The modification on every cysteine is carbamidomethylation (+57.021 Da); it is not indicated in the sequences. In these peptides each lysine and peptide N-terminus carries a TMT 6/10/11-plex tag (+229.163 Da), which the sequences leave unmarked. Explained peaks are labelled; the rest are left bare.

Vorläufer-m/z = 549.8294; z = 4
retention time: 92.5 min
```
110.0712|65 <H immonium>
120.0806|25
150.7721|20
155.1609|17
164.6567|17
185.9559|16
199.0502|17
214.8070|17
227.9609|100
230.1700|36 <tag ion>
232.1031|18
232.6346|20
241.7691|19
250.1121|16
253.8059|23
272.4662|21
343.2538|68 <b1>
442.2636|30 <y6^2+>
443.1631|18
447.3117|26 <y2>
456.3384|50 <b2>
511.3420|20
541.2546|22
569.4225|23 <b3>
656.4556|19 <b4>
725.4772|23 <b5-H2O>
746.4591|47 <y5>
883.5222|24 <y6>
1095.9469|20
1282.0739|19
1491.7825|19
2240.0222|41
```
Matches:
  ILISSLQDTLHGIEAK	90%
PTMs: only the fixed ones; Theoretical neutral mass: 2195.2931 Da; Precursor mass error: -2.1 ppm; Bonds covered: 7 of 15; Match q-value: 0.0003; Organism: Drosophila melanogaster

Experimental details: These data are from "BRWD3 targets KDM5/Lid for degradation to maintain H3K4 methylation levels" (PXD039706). The sample is from Drosophila melanogaster. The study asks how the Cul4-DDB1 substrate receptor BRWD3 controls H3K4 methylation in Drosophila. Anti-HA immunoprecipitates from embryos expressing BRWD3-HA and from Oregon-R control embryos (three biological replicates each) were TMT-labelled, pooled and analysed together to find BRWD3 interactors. Conditions of this sample: material: embryos; time: 18-24 h after egg laying; extract: anti-HA immunoprecipitation; mixed conditions: BRWD3-HA IP and Oregon-R control IP, 3 replicates each. Digestion enzyme: trypsin. Peptides were fragmented with HCD and the spectra were recorded on Orbitrap Fusion.